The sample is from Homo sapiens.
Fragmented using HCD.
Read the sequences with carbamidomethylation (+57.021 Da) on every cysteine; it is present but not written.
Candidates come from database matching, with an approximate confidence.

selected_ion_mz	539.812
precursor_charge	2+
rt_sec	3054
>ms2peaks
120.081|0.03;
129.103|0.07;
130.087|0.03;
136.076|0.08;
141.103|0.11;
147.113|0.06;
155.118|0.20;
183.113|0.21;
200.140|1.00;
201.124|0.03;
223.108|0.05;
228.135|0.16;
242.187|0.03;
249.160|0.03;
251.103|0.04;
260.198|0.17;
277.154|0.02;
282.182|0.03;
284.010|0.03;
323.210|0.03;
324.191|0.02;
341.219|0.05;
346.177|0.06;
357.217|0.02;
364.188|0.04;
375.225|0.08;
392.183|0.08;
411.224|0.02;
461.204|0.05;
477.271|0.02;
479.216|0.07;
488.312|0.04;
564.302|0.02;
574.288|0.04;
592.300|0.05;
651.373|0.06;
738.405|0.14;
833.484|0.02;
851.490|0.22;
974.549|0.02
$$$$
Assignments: {"147.11": "y1", "260.20": "y2", "375.23": "y3", "488.31": "y4", "651.37": "y5", "738.41": "y6", "851.49": "y7", "228.14": "b2", "341.22": "b3", "129.10": "y1-18", "130.09": "y1-17", "242.19": "y2-18", "357.22": "y3-18", "833.48": "y7-18", "323.21": "b3-18", "324.19": "b3-17", "411.22": "b4-17", "574.29": "b5-17", "200.14": "a2", "183.11": "internal LS-18", "201.12": "internal LS", "223.11": "internal SY-28", "249.16": "internal YL-28", "251.10": "internal SY", "277.15": "internal YL", "346.18": "internal LSY-18", "364.19": "internal LSY", "392.18": "internal YLD", "477.27": "internal ILSY", "479.22": "internal SYLD", "136.08": "imm(Y)"}
Candidate: NILSYLDLK - 99%
Mods: none
Molecular formula: C50H83N11O15
Matched intensity: 85%
Precursor neutral mass: 1077.609 Da